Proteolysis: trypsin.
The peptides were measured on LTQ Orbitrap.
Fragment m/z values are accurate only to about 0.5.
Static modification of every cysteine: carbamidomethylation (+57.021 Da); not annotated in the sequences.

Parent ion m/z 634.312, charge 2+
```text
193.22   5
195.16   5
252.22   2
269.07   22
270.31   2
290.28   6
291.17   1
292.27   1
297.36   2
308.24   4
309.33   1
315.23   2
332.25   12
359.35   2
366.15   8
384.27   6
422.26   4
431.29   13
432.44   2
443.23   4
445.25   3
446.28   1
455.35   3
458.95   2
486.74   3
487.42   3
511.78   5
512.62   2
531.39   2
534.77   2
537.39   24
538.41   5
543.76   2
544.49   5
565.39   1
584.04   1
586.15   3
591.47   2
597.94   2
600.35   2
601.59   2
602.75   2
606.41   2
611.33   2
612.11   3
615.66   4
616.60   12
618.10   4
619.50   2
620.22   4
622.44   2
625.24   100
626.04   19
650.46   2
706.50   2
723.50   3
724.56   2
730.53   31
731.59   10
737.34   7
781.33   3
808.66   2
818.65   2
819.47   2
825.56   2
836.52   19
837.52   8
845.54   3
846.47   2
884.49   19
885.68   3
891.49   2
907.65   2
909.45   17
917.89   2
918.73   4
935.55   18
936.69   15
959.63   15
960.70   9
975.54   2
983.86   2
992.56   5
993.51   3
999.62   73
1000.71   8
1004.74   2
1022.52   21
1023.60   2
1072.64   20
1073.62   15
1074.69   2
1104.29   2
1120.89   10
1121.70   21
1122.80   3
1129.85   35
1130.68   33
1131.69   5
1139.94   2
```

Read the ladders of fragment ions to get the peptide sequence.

Charge 2+ and m/z 634.312 put the neutral mass of the precursor at 1266.609 Da.

y-ion series, C-terminus onward, starting at 19.018 (water plus a proton):
y ion 359.35: +340.33 = a gap, left open
y ion 487.42: +128.07 = K/Q
y ion 884.49: +397.07 = a gap, left open
y ion 999.62: +115.13 = D
y ion 1130.68: +131.06 = M
Intact peptide (MH+) less the final y ion: 136.94 = H

b series read N-terminus first; origin at a proton (1.007):
b2 269.07: +268.06 = tentatively H + M, order unknown
b3 384.27: +115.20 = D
b ion 781.33: +397.06 = a gap, left open
b ion 909.45: +128.12 = K/Q
b ion 1022.52: +113.07 = L/I
b ion 1121.70: +99.18 = V
Going from the last b ion to the whole peptide (MH+ minus water): 127.91 = K/Q

Partial sequence: HMD(397.06 Da)(K/Q)LV(K/Q). Read L as L or I.

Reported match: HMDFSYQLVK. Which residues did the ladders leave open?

397.06 Da is FSY, whose residues add up to 397.164.
Its calculated mass is 1266.607 Da, and the precursor gives 1266.609.

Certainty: 0.99
Labelled peaks: 269.07 (b2), 359.35 (y3), 366.15 (b3-H2O), 384.27 (b3), 487.42 (y4), 600.35 (b5-H2O), 625.24 (parent-H2O^2+), 781.33 (b6), 884.49 (y7), 885.68 (y7 13C), 909.45 (b7), 999.62 (y8), 1000.71 (y8 13C), 1022.52 (b8), 1023.60 (b8 13C), 1121.70 (b9), 1122.80 (b9 13C), 1130.68 (y9), 1131.69 (y9 13C)